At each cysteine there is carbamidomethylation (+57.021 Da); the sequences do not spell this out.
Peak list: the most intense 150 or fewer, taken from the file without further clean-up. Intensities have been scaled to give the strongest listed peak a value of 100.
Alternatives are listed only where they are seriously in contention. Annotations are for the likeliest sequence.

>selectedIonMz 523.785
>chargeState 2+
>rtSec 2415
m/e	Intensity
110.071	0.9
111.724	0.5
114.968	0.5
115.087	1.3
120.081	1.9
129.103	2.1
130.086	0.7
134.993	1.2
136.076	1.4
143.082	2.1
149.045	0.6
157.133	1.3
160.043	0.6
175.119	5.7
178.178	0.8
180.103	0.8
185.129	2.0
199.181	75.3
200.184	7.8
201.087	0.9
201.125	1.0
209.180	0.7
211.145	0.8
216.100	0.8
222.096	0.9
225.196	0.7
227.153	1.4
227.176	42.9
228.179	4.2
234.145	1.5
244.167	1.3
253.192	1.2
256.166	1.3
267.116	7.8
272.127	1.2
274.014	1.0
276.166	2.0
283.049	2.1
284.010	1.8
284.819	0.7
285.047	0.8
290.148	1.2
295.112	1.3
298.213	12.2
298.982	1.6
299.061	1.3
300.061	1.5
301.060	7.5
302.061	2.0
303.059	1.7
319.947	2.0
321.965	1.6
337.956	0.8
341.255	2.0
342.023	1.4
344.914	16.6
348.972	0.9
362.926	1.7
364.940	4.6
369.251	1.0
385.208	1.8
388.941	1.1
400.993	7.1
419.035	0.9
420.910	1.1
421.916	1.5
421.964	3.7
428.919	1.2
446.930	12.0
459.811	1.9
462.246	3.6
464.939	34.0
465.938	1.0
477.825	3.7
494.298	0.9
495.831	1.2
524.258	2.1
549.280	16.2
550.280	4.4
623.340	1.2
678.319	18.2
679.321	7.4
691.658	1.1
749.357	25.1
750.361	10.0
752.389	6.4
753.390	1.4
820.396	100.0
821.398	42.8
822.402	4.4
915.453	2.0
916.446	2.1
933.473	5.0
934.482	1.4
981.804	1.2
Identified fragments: 175.119: y1 +R, 276.166: y2 +T, 462.246: y3 +W, 549.280: y4 +S, 678.319: y5 +E, 749.357: y6 +A, 820.396: y7 +A, 933.473: y8 +L, 227.176: b2 +LL, 298.213: b3 +A, 369.251: b4 +A, 916.446: y8-17, 199.181: a2, 341.255: a4, 115.087: internal AA-28, 143.082: internal AA, 157.133: internal LA-28, 185.129: internal LA, 201.087: internal AE, 256.166: internal LAA, 385.208: internal LAAE, 200.184: a2 isotope, 228.179: b2 isotope, 550.280: y4 isotope, 679.321: y5 isotope, 750.361: y6 isotope, 821.398: y7 isotope, 822.402: y7 2nd isotope, 934.482: y8 isotope
Sequence: LLAAESWTR (confidence 0.99)
Molecular formula: C47H75N13O14
Monoisotopic mass: 1045.5556 Da
Backbone bonds with an ion: 8 of 8
Neutral mass: 1045.555 Da
Order not shown by the fragments: none

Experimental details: Sample species: Homo sapiens. Protease for the digest: trypsin. Ion dissociation was performed by HCD.